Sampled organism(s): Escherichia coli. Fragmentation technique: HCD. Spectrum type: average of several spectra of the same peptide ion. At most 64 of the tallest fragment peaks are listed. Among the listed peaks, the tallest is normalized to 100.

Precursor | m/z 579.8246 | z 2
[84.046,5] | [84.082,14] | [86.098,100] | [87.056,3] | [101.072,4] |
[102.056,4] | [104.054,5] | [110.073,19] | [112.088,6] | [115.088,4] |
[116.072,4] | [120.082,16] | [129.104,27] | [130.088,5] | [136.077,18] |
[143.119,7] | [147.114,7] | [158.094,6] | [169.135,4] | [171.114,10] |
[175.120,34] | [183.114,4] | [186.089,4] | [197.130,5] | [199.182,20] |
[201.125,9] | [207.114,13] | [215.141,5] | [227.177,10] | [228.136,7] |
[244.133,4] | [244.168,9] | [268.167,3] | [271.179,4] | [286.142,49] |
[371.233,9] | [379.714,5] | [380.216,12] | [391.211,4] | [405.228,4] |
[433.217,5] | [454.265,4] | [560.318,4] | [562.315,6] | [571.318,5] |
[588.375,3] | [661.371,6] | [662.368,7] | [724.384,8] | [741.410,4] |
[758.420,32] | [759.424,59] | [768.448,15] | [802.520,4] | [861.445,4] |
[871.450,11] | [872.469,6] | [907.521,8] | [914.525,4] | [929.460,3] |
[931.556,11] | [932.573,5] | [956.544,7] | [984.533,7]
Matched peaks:
ion	m/z
y1	175.120
y6	768.448
b3	391.211
b6	724.384
b7	871.450
b8	984.533
y1-NH3	158.094
y2-NH3	271.179
y7-NH3	907.521
y7-NH3++	454.265
a2	207.114
a8	956.544
prec-NH3++	571.318
immonium L/I	86.098
immonium R-NH3	112.088
immonium F	120.082
immonium Y	136.077
Call: AYRGYIFLR
Certainty: 99%
PTMs: none | Order not shown by the fragments: A1-R3, G4-I6